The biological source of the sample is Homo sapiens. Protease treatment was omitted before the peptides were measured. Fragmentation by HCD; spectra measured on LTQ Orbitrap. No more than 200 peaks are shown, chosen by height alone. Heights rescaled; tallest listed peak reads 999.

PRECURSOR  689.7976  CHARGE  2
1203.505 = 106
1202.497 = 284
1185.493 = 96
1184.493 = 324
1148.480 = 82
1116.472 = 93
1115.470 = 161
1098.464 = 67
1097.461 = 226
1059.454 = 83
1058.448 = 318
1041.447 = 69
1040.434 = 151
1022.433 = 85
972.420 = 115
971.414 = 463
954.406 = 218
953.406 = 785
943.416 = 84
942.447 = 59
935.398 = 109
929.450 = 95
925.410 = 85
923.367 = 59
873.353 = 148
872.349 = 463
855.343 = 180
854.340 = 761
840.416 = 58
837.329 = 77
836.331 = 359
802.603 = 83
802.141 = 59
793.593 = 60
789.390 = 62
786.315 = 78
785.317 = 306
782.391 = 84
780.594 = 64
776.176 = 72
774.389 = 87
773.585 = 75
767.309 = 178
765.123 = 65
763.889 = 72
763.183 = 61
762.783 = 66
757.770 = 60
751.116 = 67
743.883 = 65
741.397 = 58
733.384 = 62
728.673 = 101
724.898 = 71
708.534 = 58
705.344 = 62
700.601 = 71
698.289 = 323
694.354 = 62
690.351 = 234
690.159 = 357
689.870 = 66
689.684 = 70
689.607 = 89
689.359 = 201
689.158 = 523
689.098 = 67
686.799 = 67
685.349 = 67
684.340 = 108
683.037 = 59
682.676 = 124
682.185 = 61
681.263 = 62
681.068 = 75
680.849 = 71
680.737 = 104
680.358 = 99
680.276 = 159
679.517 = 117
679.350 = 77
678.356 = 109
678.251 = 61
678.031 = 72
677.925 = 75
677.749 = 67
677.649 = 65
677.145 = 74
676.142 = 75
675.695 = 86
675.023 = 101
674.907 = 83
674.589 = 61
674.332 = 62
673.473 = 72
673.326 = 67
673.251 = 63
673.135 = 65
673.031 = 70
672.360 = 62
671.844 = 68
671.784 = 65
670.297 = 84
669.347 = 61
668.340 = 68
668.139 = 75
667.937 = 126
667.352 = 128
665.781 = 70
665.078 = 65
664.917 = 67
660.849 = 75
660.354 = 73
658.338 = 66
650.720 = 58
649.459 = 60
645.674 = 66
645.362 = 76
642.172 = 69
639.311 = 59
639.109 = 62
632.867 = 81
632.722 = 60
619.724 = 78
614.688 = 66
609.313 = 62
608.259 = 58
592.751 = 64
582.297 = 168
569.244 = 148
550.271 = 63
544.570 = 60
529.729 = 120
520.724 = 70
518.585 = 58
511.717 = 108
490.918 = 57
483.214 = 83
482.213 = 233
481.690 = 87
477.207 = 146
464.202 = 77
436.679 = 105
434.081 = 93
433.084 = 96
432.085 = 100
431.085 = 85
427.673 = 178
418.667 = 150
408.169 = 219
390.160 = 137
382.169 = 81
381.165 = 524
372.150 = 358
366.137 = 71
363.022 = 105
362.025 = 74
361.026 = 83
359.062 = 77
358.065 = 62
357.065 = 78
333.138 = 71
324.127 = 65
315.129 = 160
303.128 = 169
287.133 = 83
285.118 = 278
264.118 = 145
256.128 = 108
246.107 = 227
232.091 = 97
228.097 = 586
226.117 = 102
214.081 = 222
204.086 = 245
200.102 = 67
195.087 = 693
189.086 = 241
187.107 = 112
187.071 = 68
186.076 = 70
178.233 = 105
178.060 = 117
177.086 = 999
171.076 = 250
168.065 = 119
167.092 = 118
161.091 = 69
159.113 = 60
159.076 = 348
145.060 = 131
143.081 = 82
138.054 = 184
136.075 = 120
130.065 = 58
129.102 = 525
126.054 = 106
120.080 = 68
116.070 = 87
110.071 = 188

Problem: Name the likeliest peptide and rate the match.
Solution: GHWTSESSVSGSTG
Confidence: 99%

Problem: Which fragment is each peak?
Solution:
y2	177.086
y3	264.118
y5	408.169
y12	1184.493
b2	195.087
b3	381.165
b4	482.213
b5	569.244
b6	698.289
b7	785.317
b8	872.349
b8^2	436.679
b9	971.414
b10	1058.448
b10^2	529.729
b11	1115.470
b12	1202.497
y2-H2O	159.076
y3-H2O	246.107
y4-H2O	303.128
y5-H2O	390.160
b4-H2O	464.202
b6-H2O	680.276
b7-H2O	767.309
b8-H2O	854.340
b8-H2O^2	427.673
b9-H2O	953.406
b9-H2O^2	477.207
b10-H2O	1040.434
b10-H2O^2	520.724
b11-H2O	1097.461
b12-H2O^2	592.751
a2	167.092
a9	943.416
int. SG	145.060
int. SV-CO	159.113
int. TS-CO	161.091
int. TS-H2O	171.076
int. SV	187.107
int. TS	189.086
int. SGS-H2O	214.081
int. SGS	232.091
int. SGST	333.138
immonium H	110.071
b3 M+1	382.169
b4 M+1	483.214
b7 M+1	786.315
b8-H2O M+1	855.343
b8 M+1	873.353
b9-H2O M+1	954.406
b9 M+1	972.420
b10 M+1	1059.454
b11-H2O M+1	1098.464
b11 M+1	1116.472
y12 M+1	1185.493
b12 M+1	1203.505

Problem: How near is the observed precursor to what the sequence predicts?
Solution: Error in ppm: +0.7 (calculated m/z 689.7971).